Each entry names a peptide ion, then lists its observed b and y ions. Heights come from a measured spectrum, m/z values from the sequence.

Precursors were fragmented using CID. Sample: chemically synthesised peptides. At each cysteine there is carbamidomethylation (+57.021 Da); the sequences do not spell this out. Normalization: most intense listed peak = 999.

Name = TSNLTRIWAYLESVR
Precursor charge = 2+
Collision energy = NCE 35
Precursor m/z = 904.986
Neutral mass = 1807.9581
         M/Z            I          ion
======================================
     274.187           43           y2
     303.130           46           b3
     361.219          368           y3
     416.214           77           b4
     419.227           41         y7^2
     490.262           54           y4
     512.267           59         y8^2
     517.262           75           b5
     522.285           50         b9^2
     568.809           44         y9^2
     603.346          281           y5
     603.817          281        b10^2
     660.359          153        b11^2
     673.363          335           b6
     697.383          132        y11^2
     753.925          217        y12^2
     766.409          215           y6
     768.396          129        b13^2
     786.447          265           b7
     810.946          244        y13^2
     837.446          605           y7
     972.526          239           b8
    1023.526          999           y8
    1043.563          307           b9
    1136.610          815           y9
    1206.627          417          b10
    1292.711          109          y10
    1319.711          286          b11
    1393.759           26          y11
    1448.753          992          b12
    1506.843           17          y12
    1535.785          148          b13
    1620.886            9          y13
    1634.854          408          b14
    1707.918            6          y14

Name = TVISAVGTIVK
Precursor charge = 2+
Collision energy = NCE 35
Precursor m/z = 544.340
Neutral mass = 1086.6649
         M/Z            I          ion
======================================
     201.123          244           b2
     246.181           23           y2
     259.171            1         y5^2
     314.207          105           b3
     344.224            2         y7^2
     359.265           37           y3
     401.239           44           b4
     444.282          335         y9^2
     460.313           96           y4
     472.277           77           b5
     493.816           10        y10^2
     517.334          319           y5
     571.345          114           b6
     616.403          285           y6
     628.366           48           b7
     687.440          142           y7
     729.414           15           b8
     774.472          427           y8
     842.498           15           b9
     887.556          999           y9
     941.567           65          b10
     986.624            2          y10

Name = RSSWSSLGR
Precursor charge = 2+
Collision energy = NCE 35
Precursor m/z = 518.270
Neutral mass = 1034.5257
         M/Z            I          ion
======================================
     175.119          270           y1
     232.140           61           y2
     244.140           47           b2
     259.130           31         b4^2
     260.148           14         y5^2
     302.646            8         b5^2
     331.172           73           b3
     345.224           81           y3
     346.162           16         b6^2
     353.188           11         y6^2
     396.704           19         y7^2
     402.704            9         b7^2
     432.257          120           y4
     440.220           11         y8^2
     519.289            3           y5
     604.284          188           b5
     691.316          362           b6
     705.368          211           y6
     792.400          453           y7
     804.400          615           b7
     861.421          813           b8
     879.432          999           y8

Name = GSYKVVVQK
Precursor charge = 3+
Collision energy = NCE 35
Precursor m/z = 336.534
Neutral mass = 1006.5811
         M/Z            I          ion
======================================
     138.089            1         y2^2
     145.061           76           b2
     147.113           18           y1
     187.624           41         y3^2
     218.613            1         b4^2
     237.158           66         y4^2
     268.147           45         b5^2
     275.171           45           y2
     286.692           17         y5^2
     317.682          262         b6^2
     350.739           25         y6^2
     367.216           35         b7^2
     374.240          404           y3
     431.245           18         b8^2
     432.271          999         y7^2
     436.219           19           b4
     473.308           99           y4
     475.787           27         y8^2
     535.287          113           b5
     572.377           13           y5
     634.356           43           b6
     700.472            1           y6
     733.424            1           b7
     863.535            1           y7

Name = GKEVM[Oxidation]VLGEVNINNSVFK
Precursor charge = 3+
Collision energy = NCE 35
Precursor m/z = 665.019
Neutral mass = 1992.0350
         M/Z            I          ion
======================================
     197.128            2         y3^2
     207.621            2         b4^2
     281.139            3         b5^2
     294.181          140           y2
     315.166            9           b3
     330.673           13         b6^2
     354.687           14         y6^2
     387.215           59         b7^2
     393.250           52           y3
     411.229           73         y7^2
     414.235           40           b4
     468.251          158         y8^2
     480.247          327         b9^2
     480.282          327           y4
     517.785          180         y9^2
     529.781          260        b10^2
     561.270           81           b5
     582.306           31        y10^2
     586.803          284        b11^2
     594.325          216           y5
     610.817          171        y11^2
     643.345          967        b12^2
     660.339            7           b6
     700.366          125        b13^2
     708.367          999           y6
     716.893           45        y13^2
     757.388          144        b14^2
     773.423          235           b7
     790.411           49        y14^2
     800.904          108        b15^2
     821.452          358           y7
     830.444           58           b8
     850.438          246        b16^2
     904.467           12        y16^2
     923.972          260        b17^2
     935.495          641           y8
     959.487          259           b9
     968.514            6        y17^2
    1034.563           65           y9
    1058.555          137          b10
    1163.605           14          y10
    1172.598           68          b11
    1220.627           48          y11
    1285.682            3          b12
    1333.711            2          y12
    1399.725            1          b13

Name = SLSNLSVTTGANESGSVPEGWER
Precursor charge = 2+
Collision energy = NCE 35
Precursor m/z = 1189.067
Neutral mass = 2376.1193
         M/Z            I          ion
======================================
     402.198            2           b4
     490.241            4           y3
     515.282           18           b5
     547.262           70           y4
     602.314            9           b6
     616.781            2        y11^2
     676.305           10           y5
     701.383           16           b7
     709.321            4        y13^2
     773.358          999           y6
     788.355            2        y15^2
     802.430           15           b8
     872.426           82           y7
     888.413            1        y17^2
     903.478           20           b9
     931.929            1        y18^2
     959.458           42           y8
     960.500           20          b10
     988.471            6        y19^2
    1016.480           81           y9
    1031.537           18          b11
    1045.493            9        y20^2
    1089.009           14        y21^2
    1103.512          114          y10
    1145.551           38        y22^2
    1145.580           38          b12
    1232.554           39          y11
    1274.622           34          b13
    1346.597          100          y12
    1361.654           23          b14
    1417.634           45          y13
    1418.676           30          b15
    1474.656          160          y14
    1505.708           28          b16
    1575.703           83          y15
    1604.776          268          b17
    1676.751          190          y16
    1701.829            3          b18
    1775.819           31          y17
    1830.872           16          b19
    1862.852           45          y18
    1887.893            1          b20
    1975.936            4          y19